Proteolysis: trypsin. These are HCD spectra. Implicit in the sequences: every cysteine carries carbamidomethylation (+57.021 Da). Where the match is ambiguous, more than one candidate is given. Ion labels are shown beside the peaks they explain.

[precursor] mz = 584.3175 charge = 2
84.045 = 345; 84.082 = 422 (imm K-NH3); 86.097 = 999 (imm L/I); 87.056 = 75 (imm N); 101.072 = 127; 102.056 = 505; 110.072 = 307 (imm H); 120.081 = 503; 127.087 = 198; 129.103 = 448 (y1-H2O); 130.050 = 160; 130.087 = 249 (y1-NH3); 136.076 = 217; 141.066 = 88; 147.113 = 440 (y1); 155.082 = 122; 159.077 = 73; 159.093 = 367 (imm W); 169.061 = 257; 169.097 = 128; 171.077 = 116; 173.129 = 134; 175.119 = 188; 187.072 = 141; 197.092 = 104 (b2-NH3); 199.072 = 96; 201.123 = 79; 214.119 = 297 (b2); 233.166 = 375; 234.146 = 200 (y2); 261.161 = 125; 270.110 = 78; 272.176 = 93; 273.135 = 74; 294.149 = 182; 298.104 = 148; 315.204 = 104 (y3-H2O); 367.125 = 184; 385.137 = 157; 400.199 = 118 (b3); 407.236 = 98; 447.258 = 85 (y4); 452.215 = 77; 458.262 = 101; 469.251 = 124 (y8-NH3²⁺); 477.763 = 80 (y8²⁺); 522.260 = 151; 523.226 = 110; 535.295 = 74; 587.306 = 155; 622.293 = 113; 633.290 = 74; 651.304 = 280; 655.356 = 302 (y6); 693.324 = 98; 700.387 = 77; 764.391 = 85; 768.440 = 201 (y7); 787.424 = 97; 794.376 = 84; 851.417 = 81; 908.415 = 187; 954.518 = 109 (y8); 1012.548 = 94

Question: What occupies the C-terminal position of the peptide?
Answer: K = lysine.

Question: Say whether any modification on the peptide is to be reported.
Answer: No reportable modification.

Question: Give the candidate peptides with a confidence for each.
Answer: VNWLAHNVSK
ID confidence: almost certain, 99%
Further peaks fit a co-eluting peptide: EGESLEDLM[+15.9949]K, 2+, precursor 583.77. Ions: b2 187.072, y2 294.149, y3 407.236, y4 522.260, y5 651.304, y6 764.391, y7 851.417